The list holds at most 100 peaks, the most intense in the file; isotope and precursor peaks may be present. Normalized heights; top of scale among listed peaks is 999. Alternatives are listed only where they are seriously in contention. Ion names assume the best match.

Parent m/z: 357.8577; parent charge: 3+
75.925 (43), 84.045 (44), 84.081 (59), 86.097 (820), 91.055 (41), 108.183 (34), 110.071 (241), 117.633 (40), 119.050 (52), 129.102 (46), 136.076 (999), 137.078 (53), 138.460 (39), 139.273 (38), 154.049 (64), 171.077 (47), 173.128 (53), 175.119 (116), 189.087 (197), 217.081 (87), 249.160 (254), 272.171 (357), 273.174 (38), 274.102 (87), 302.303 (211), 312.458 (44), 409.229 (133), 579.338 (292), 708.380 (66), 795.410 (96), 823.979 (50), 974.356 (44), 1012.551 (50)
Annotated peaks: 84.045 is immonium E-H2O, 86.097 is immonium L/I, 110.071 is immonium H, 136.076 is immonium Y, 137.078 is immonium Y 13C, 175.119 is y1+, 189.087 is internal SE-CO, 217.081 is internal SE, 249.160 is a2+, 272.171 is y2+, 273.174 is y2+ 13C, 274.102 is internal SEG, 409.229 is y3+, 579.338 is y5+, 708.380 is y6+, 795.410 is y7+
Proposed peptide: YISEGLHPR
P(correct): 99%
Modified residues: none; Formula: C48H74N14O14; Monoisotopic mass: 1070.5509 Da; Precursor error: +0.4 ppm; Intensity explained: 80%; Residues whose order the peaks leave open: Y1-I2, G5-L6

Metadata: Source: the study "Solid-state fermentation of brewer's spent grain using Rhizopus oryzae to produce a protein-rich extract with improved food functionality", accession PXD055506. Species in the dataset: Hordeum vulgare and Rhizopus arrhizus. The sample: treatment: solid-state fermentation with Rhizopus oryzae; material: brewer's spent grain. Protein digestion was performed with trypsin. Instrument: Q Exactive HF (fragmentation by HCD).